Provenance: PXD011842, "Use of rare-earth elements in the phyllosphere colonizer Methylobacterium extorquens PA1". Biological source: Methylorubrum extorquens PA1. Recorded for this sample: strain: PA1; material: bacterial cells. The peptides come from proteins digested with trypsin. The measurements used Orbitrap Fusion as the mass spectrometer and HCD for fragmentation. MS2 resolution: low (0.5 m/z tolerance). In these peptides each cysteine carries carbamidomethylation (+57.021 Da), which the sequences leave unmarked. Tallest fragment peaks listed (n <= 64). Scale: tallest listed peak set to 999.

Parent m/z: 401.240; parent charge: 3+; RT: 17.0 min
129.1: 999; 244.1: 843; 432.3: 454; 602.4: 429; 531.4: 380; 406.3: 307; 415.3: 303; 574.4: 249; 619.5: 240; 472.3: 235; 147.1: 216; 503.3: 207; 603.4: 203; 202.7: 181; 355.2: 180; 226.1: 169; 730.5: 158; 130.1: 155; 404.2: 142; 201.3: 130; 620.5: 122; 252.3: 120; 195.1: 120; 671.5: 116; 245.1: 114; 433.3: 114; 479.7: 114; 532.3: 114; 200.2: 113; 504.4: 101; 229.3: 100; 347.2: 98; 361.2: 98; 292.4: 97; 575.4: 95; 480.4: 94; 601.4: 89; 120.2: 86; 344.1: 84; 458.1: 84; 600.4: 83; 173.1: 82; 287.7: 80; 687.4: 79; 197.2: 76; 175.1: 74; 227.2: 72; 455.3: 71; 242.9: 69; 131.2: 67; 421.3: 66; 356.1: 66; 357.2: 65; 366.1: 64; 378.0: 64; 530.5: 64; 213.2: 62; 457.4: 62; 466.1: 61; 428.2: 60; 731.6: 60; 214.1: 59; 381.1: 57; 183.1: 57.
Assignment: GRFAVAKVEPK
Match confidence: 99%
Monoisotopic mass: 1200.6979 Da | Intensity explained: 55% | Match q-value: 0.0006 | Precursor neutral mass: 1200.698 Da | Residues the ladder does not order: G1-F3
Peaks accounted for: {"imm. F": 120.2, "y_1-H2O": 129.1, "y_1": 147.1, "b_2-NH3": 197.2, "y_2": 244.1, "b_3": 361.2, "b_8-H2O^2+": 406.3, "b_8^2+": 415.3, "y_8^2+": 421.3, "b_4": 432.3, "b_4 isotope": 433.3, "y_4-NH3": 455.3, "y_4": 472.3, "b_5": 531.4, "b_5 isotope": 532.3, "y_5": 600.4, "b_6": 602.4, "b_6 isotope": 603.4, "y_6": 671.5, "b_7": 730.5, "b_7 isotope": 731.6}